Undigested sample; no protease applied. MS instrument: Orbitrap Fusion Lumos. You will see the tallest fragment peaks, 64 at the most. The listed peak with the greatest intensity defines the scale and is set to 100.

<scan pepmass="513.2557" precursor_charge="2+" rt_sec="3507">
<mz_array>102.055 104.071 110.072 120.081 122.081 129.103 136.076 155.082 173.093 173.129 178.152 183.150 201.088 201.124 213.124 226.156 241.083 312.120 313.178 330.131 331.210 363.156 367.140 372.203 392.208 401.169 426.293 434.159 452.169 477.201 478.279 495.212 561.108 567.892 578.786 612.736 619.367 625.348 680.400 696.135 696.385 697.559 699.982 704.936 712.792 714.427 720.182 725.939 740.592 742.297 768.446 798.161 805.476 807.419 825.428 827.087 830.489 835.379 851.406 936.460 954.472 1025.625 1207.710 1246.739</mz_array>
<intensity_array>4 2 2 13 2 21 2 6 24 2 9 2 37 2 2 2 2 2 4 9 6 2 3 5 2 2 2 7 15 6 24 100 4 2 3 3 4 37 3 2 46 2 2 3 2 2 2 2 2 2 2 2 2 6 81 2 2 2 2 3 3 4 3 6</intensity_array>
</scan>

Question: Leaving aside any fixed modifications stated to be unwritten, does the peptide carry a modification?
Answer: Nope.

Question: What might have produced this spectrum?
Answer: AEEAFFRGV
Certainty: 99%
Other possibilities: nothing close

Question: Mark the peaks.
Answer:
331.21	y3+
478.28	y4+
625.35	y5+
313.18	y5++
696.39	y6+
825.43	y7+
954.47	y8+
201.09	b2+
330.13	b3+
401.17	b4+
851.41	b7+
807.42	y7-H2O+
936.46	y8-H2O+
312.12	b3-H2O+
173.09	a2+
477.20	EEAF internal
102.06	imm(E)
120.08	imm(F)

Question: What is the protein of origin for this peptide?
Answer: Furin (FURIN, P09958), residues 270 to 278.

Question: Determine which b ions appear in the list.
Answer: b2, b3, b4 and b7.

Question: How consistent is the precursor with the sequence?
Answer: From the calculated m/z, 513.2562, an error of -0.9 ppm follows.